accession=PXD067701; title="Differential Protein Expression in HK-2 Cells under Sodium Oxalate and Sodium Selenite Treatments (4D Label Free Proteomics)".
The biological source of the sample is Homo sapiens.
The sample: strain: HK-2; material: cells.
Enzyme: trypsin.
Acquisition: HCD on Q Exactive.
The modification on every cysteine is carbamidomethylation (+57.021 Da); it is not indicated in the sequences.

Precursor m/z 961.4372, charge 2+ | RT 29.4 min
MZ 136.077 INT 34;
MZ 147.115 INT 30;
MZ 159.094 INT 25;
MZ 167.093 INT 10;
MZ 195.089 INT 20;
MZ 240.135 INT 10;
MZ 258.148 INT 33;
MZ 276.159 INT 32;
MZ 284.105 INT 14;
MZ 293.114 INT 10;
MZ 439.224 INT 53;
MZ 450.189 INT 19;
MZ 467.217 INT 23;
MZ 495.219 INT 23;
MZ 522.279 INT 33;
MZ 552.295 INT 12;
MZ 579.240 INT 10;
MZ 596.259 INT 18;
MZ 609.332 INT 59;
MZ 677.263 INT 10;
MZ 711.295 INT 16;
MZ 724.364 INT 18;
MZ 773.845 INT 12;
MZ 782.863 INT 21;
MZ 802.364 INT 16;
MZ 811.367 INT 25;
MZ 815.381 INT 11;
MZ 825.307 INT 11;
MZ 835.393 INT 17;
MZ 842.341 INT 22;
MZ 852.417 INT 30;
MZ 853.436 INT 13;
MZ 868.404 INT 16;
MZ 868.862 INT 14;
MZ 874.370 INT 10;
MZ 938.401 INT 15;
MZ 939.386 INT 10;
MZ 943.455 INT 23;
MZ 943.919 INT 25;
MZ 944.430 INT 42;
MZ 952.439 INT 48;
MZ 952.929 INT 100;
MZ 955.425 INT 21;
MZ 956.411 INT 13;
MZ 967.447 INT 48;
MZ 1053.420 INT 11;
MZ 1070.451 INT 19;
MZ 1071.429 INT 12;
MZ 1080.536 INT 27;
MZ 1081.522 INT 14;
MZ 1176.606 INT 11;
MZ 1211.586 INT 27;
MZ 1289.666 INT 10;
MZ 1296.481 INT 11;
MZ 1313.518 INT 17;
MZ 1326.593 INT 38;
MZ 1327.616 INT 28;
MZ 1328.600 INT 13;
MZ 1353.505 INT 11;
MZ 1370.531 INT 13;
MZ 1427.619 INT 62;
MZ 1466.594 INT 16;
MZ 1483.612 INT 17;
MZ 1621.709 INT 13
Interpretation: WNGHTDMIDQDGLYEK
Confidence: confident, 99%
Chemical formula: C83H120N22O29S | Theoretical neutral mass: 1920.8312 Da | Explained intensity: 78% | Bonds covered: 15 of 15 | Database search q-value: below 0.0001 | Protein: Prenylcysteine oxidase 1 (PCYOX1, Q9UHG3) | Protein positions: 485-500 | Protein's organism: Homo sapiens | Residues the ladder does not order: none
Fragment ions: 136.077 imm. Y; 147.115 y1+; 159.094 imm. W; 167.093 int. GH-CO; 195.089 int. GH; 258.148 y2-H2O+; 276.159 y2+; 284.105 b2-NH3+; 293.114 int. YE; 439.224 y3+; 467.217 a4+; 495.219 b4+; 552.295 y4+; 579.240 b5-NH3+; 596.259 b5+; 609.332 y5+; 677.263 b12-NH3++; 711.295 b6+; 724.364 y6+; 773.845 y13-H2O++; 782.863 y13++; 802.364 y14-H2O++; 811.367 y14++; 825.307 b7-NH3+; 835.393 y7-NH3+; 842.341 b7+; 852.417 y7+; 868.404 y15++; 938.401 b8-NH3+; 952.439 parent-H2O++; 952.929 parent-NH3++; 955.425 b8+; 967.447 y8+; 1053.420 b9-NH3+; 1070.451 b9+; 1080.536 y9+; 1211.586 y10+; 1296.481 b11-NH3+; 1313.518 b11+; 1326.593 y11+; 1353.505 b12-NH3+; 1370.531 b12+; 1427.619 y12+; 1466.594 b13-NH3+; 1483.612 b13+; 1621.709 y14+